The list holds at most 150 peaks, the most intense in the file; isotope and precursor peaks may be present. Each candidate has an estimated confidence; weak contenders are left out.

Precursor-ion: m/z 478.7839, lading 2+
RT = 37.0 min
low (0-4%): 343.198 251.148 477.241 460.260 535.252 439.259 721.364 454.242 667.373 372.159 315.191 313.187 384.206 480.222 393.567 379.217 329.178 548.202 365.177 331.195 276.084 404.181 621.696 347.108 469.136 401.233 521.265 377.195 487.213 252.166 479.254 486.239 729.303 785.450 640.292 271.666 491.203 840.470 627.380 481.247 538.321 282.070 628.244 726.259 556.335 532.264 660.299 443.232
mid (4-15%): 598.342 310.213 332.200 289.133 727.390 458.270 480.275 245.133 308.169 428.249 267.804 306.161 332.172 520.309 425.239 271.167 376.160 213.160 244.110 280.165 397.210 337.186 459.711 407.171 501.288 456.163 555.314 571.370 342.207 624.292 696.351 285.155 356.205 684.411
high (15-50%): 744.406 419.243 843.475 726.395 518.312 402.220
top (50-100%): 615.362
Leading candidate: IVEPVLMR, 99%
Mods: none
Monoisotopic mass: 955.5525 Da
Precursor error: +0.8 ppm
Matched intensity: 55%
Backbone bonds with an ion: 6 of 7
Observed mass: 955.553 Da
Matched peaks:
| m/z | ion |
|---|---|
| 306.161 | y2 |
| 419.243 | y3 |
| 518.312 | y4 |
| 615.362 | y5 |
| 744.406 | y6 |
| 843.475 | y7 |
| 213.160 | b2 |
| 342.207 | b3 |
| 439.259 | b4 |
| 538.321 | b5 |
| 289.133 | y2-NH3 |
| 401.233 | y3-H2O |
| 402.220 | y3-NH3 |
| 501.288 | y4-NH3 |
| 251.148 | y4-NH3++ |
| 598.342 | y5-NH3 |
| 726.395 | y6-H2O |
| 520.309 | b5-H2O |
| 245.133 | internal-LM |
| 310.213 | internal-PVL |
| 425.239 | internal-VEPV |

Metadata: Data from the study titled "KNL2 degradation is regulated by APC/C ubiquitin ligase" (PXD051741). This one is from Arabidopsis thaliana. Conditions of this sample: extract: IgG bead affinity purification, in-gel tryptic digest. Digestion of the proteins employed trypsin. Measurements were performed with maXis as the instrument.